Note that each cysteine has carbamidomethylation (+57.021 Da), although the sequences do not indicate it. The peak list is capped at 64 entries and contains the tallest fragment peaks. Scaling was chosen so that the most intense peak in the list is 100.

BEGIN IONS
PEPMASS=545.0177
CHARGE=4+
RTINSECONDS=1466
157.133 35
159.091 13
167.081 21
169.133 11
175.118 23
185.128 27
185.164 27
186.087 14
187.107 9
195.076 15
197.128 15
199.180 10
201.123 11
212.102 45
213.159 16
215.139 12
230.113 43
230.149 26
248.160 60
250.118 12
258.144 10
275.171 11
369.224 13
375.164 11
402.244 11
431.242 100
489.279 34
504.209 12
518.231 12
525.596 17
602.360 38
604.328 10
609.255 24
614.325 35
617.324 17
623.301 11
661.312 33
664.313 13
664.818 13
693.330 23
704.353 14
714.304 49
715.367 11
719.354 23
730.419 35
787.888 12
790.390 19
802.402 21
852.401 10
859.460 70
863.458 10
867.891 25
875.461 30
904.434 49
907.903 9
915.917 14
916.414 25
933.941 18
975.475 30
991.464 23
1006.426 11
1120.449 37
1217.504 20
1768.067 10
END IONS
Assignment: VPNYEPRETDDTRQVETK (near certain)
Elemental formula: C91H145N27O35 | Monoisotopic mass: 2176.0396 Da | Precursor error: +0.9 ppm | Intensity explained: 28% | Organism: Sparus aurata
Annotated peaks: 248.160 (y2), 604.328 (y5), 431.242 (y7^2), 661.312 (y11^2), 787.888 (y13^2), 525.596 (y13^3), 852.401 (y14^2), 933.941 (y15^2), 693.330 (y17^3), 197.128 (b2), 230.149 (y2-18), 169.133 (a2), 375.164 (int PNY), 504.209 (int PNYE), 714.304 (int PRETDD)

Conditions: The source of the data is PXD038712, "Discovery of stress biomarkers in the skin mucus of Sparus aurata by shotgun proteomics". The material is from Sparus aurata. Experimental condition: material: skin mucus; treatment: hypoxia. Digestion was done with trypsin. Mass spectrometer used: Q Exactive.